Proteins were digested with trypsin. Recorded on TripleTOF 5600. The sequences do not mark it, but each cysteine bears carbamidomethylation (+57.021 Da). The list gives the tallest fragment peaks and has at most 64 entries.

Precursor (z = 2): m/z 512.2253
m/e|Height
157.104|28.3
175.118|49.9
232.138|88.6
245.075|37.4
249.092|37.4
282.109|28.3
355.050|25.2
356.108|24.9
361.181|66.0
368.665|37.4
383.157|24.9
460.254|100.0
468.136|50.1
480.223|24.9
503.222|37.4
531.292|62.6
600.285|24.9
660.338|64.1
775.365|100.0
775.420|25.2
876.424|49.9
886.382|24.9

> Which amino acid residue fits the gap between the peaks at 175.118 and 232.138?
With a residue mass of 57.021, glycine (G) matches the gap of 57.020.

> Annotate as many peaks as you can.
175.118 (y1 +R) | 232.138 (y2 +G) | 361.181 (y3 +E) | 460.254 (y4 +V) | 531.292 (y5 +A) | 660.338 (y6 +E) | 775.365 (y7 +D) | 876.424 (y8 +T) | 249.092 (b2 +M[Oxidation]T) | 503.222 (prec-H2O(2+))

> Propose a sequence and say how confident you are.
  M[Oxidation]TDEAVEGR, 99%

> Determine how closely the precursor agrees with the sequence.
The calculated m/z comes out at 512.2242, for an error of +2.1 ppm.